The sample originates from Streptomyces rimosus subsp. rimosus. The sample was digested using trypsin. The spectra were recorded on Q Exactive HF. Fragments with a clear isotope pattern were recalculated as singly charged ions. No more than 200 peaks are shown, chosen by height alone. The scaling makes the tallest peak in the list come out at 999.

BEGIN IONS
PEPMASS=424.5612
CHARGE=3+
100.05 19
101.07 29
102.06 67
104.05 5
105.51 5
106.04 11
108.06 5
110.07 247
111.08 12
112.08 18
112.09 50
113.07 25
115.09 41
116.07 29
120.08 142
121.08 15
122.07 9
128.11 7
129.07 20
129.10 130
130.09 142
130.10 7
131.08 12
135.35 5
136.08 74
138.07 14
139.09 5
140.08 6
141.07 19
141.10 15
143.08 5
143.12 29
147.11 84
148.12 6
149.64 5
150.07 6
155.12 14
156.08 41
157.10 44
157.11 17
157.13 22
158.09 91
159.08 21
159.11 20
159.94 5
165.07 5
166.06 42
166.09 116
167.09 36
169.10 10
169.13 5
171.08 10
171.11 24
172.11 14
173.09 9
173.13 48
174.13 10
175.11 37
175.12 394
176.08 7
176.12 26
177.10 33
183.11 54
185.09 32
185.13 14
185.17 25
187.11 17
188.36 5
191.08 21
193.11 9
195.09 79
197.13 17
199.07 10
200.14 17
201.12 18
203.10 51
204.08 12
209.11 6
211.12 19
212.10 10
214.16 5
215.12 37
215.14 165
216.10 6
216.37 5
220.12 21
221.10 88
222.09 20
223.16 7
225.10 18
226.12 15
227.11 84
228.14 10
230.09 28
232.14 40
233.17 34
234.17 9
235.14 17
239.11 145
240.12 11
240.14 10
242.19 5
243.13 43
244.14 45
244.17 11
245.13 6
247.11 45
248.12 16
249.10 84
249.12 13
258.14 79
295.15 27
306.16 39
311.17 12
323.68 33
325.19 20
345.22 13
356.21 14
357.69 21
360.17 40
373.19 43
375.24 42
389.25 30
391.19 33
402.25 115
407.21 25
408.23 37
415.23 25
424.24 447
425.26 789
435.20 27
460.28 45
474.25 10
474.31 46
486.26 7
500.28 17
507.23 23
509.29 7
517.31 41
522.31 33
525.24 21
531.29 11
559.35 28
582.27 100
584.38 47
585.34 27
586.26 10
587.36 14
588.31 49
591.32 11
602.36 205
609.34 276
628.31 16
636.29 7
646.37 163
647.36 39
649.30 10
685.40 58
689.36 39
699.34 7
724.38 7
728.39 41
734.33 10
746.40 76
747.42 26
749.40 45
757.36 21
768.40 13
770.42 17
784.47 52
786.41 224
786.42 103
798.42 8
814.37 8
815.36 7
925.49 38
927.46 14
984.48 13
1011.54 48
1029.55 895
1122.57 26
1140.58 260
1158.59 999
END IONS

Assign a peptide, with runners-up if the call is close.
IESRPTGEGIGR
P(correct): 0.99

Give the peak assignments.
102.06 [Imm-E], 112.09 [Imm-R-NH3], 131.08 [internal TG-CO], 141.07 [internal TG-H2O], 143.12 [internal GI-CO], 157.11 [y1-H2O], 158.09 [y1-NH3], 159.08 [internal TG], 171.11 [internal GI], 175.12 [y1], 176.12 [y1 isotope], 215.12 [y2-NH3], 215.14 [a2], 228.14 [internal GIG], 232.14 [y2], 243.13 [b2], 244.14 [internal SR], 345.22 [y3], 373.19 [internal ESR], 402.25 [y4], 486.26 [b4], 531.29 [y5], 588.31 [y6], 689.36 [y7], 724.38 [b7-NH3], 768.40 [y8-H2O], 786.41 [y8], 925.49 [y9-NH3], 927.46 [b9], 1011.54 [y10-H2O], 1029.55 [y10], 1140.58 [y11-H2O], 1158.59 [y11]

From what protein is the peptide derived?
Prephenate dehydratase (pheA, A0ABY3Z366), residues 227 to 238.